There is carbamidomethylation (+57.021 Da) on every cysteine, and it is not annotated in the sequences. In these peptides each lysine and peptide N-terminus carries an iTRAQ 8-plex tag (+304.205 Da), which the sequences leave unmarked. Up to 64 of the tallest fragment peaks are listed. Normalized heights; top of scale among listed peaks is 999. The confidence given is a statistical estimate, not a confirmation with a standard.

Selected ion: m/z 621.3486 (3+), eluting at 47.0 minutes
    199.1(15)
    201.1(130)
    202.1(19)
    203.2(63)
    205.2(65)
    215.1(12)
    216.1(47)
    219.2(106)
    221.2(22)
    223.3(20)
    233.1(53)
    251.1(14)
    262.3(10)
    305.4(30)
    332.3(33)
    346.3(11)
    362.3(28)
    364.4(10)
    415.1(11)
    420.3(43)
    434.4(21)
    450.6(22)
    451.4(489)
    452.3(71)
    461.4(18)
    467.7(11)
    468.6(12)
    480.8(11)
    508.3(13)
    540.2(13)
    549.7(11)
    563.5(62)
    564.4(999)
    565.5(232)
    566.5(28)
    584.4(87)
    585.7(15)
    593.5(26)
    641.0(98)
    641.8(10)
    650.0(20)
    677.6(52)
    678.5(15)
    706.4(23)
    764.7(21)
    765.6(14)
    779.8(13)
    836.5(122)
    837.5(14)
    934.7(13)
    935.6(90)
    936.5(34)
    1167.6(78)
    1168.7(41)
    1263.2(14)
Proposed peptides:
1) ESDAEVYSIIK | 0.99
Modifications: only the fixed ones | Chemical formula: C69[13C]14H136N18[15N]2O27 | Monoisotopic mass: 1861.0294 Da | Precursor mass error: -2.9 ppm | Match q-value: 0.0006 | Neutral mass: 1861.024 Da
Fragment annotation:
y1 451.4
y1 iso1 452.3
y2 564.4
y2 iso1 565.5
b8-H2O²⁺ 584.4
b8²⁺ 593.5
b9-H2O²⁺ 641.0
b9²⁺ 650.0
y3 677.6
y3 iso1 678.5
y4 764.7
b5 836.5
b5 iso1 837.5
b6 935.6
b6 iso1 936.5
b8-H2O 1167.6
b8-H2O iso1 1168.7

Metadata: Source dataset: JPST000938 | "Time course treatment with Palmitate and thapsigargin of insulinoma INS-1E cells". The biological source of the sample is Rattus rattus. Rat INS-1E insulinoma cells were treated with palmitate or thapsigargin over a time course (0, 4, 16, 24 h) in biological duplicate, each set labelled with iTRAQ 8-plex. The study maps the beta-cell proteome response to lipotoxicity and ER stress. The sample: material: INS-1E insulinoma cells; strain: INS-1E. Digestion of the proteins employed trypsin. Instrument and fragmentation method: LTQ Orbitrap Velos, CID. MS2 resolution: low (0.5 m/z tolerance).